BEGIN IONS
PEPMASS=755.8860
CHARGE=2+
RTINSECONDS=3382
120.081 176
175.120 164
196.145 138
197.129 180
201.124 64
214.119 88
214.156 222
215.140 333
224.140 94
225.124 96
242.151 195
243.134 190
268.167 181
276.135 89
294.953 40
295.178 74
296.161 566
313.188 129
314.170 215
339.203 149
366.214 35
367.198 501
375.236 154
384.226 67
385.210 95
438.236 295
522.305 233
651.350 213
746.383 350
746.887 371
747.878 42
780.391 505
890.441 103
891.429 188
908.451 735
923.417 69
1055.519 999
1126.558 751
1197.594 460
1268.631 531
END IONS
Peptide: QLAAAFQEEFTVR at M+1 - more likely than not or Q[Deamidated]LAAAFQEEFTVR - less likely
Deamidation and a 13C precursor both add about 1 Da.
Taxon: Homo sapiens; Neutral mass: 1509.757 Da (M+1 peak)
Assigned peaks under the best match:
| m/z | ion |
|---|---|
| 120.08 | imm(F) |
| 175.12 | y1 |
| 201.12 | internal TV |
| 214.12 | internal AAA |
| 214.16 | a2 |
| 224.14 | b2-H2O |
| 225.12 | b2-NH3 |
| 242.15 | b2 |
| 276.14 | internal FQ |
| 295.18 | b3-H2O |
| 296.16 | b3-NH3 |
| 313.19 | b3 |
| 366.21 | b4-H2O |
| 367.20 | b4-NH3 |
| 375.24 | y3 |
| 384.23 | b4 |
| 438.24 | b5-NH3 |
| 522.31 | y4 |
| 651.35 | y5 |
| 746.38 | prec-H2O(2+) |
| 746.89 | prec-H2O(2+) iso1 |
| 780.39 | y6 |
| 890.44 | y7-H2O |
| 891.43 | y7-NH3 |
| 908.45 | y7 |
| 1055.52 | y8 |
| 1126.56 | y9 |
| 1197.59 | y10 |
| 1268.63 | y11 |

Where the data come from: Biological source: Homo sapiens. Cleavage enzyme: trypsin. Fragmented by HCD.